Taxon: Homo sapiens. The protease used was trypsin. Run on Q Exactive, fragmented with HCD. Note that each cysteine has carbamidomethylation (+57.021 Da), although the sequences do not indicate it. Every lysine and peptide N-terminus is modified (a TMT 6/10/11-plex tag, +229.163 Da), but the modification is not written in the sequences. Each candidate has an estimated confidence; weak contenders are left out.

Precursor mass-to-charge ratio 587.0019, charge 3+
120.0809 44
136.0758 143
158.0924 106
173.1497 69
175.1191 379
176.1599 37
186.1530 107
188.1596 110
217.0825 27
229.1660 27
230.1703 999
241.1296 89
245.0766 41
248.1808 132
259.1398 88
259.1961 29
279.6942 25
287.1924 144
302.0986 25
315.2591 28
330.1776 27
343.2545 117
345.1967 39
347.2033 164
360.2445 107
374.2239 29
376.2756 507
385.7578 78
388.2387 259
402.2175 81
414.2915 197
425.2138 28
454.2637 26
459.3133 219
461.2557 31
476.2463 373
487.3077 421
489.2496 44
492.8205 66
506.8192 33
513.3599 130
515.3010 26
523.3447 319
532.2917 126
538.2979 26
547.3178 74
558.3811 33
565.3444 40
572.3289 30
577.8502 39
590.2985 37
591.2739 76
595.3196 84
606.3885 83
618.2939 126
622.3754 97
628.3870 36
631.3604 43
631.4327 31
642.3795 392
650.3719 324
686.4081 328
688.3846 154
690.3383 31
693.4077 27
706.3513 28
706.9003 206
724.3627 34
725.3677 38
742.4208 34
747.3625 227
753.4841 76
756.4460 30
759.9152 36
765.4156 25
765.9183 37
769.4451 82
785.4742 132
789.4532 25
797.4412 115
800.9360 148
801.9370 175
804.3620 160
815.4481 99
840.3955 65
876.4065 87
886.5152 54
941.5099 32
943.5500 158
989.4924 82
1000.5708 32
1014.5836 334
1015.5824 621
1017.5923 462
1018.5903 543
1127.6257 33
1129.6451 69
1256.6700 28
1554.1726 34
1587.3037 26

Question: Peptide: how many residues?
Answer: It contains 14 residues.

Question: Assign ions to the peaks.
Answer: y1 +R at 175.1191; y3 +AT at 347.2033; y4 +E at 476.2463; y5 +D at 591.2739; y6 +V at 690.3383; y7 +G at 747.3625; y8 +E at 876.4065; y9 +L at 989.4924; b1 +L at 343.2545; b2 +A at 414.2915; b3 +V at 513.3599; b5++ +TR at 385.7578; b7++ +LE at 506.8192; b10++ +GVD at 642.3795; b11++ +E at 706.9003; b12++ +A at 742.4208; y1-NH3 at 158.0924; y2-NH3 at 259.1398; y3-NH3 at 330.1776; b5-NH3 at 753.4841; a1 at 315.2591; intact tag at 230.1703

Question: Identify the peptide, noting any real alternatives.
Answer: LAVTRLEGVDEATR
Estimated confidence: 0.99
Next best: none close

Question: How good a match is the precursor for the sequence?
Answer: 0.0 ppm, based on a calculated m/z of 587.0019.

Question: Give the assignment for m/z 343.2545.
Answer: The ion at m/z 343.2545 is b1, corresponding to the first residue (L), charge 1+.

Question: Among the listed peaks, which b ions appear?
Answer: b1, b2, b3, b5, b7, b10, b11 and b12.

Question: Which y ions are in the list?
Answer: y1, y3, y4, y5, y6, y7, y8 and y9.